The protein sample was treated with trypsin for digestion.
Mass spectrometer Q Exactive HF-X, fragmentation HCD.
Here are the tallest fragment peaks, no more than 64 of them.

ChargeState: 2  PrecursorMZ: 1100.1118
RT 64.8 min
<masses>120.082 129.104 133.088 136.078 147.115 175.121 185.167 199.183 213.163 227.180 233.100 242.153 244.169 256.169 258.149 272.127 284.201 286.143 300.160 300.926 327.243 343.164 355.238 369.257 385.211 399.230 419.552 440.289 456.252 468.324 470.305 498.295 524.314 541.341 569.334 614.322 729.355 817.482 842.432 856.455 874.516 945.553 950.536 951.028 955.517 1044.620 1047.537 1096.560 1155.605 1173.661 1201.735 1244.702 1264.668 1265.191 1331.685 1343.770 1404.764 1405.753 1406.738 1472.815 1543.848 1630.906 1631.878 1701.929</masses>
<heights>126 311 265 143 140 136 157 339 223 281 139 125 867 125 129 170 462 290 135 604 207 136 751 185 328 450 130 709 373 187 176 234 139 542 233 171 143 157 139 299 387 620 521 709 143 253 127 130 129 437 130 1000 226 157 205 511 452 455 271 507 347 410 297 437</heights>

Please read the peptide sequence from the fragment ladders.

In neutral form, the 2+ precursor at m/z 1100.1118 has a mass of 2198.209 Da.

y-ion ladder, read starting at the C-terminus, from H2O plus a proton (19.018):
y1 147.115: +128.097 = K
y2 244.169: +97.054 = P
y4 440.289: +196.120 = a gap, perhaps P + V
y5 541.341: +101.052 = T
y7 817.482: +276.141 = a gap, perhaps L/I + Y
y8 874.516: +57.034 = G
y9 945.553: +71.037 = A
y10 1044.620: +99.067 = V
y11 1173.661: +129.041 = E
y12 1244.702: +71.041 = A
y13 1343.770: +99.068 = V
y14 1472.815: +129.045 = E
y15 1543.848: +71.033 = A
y17 1701.929: +158.081 = a gap, perhaps A + S, or G + T
Intact peptide (MH+) less the final y ion: 497.29 = an unresolved gap

Take a proton (1.007) as the start and read the b series from the N-terminus:
b2 227.180: +226.173 = tentatively L/I + L/I
b3 284.201: +57.021 = G
b4 399.230: +115.029 = D
b5 498.295: +99.065 = V
b6 569.334: +71.039 = A
b 856.455: +287.121 = a gap, perhaps T + W
b 955.517: +99.062 = V
b 1155.605: +200.088 = a gap, perhaps A + E

Between the cleavages of b 569.334 and y 1543.848, by the precursor mass: 87.04 = S

What the steps support is <gap 226.173>GDVASAEVAEVAG<gap 276.141>T<gap 196.120>PK; they leave the rest open.

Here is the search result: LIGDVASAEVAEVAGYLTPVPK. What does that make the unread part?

226.173 = LI (calculated 226.168)
276.141 = YL (calculated 276.147)
196.120 = PV (calculated 196.121)
Its calculated mass is 2198.183 Da, and the precursor gives 2198.209.

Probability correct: 99%
Peak annotations: 129.104 y_1-H2O; 136.078 imm. Y; 147.115 y_1; 199.183 a_2; 227.180 b_2; 244.169 y_2; 258.149 int VAS; 272.127 int GDV; 284.201 b_3; 286.143 int IGD; 300.160 int AEV; 343.164 int GDVA; 385.211 int IGDV; 399.230 b_4; 440.289 y_4; 470.305 a_5; 498.295 b_5; 524.314 y_5-NH3; 541.341 y_5; 569.334 b_6; 817.482 y_7; 856.455 b_9; 874.516 y_8; 945.553 y_9; 955.517 b_10; 1044.620 y_10; 1155.605 b_12; 1173.661 y_11; 1244.702 y_12; 1343.770 y_13; 1472.815 y_14; 1543.848 y_15; 1630.906 y_16; 1701.929 y_17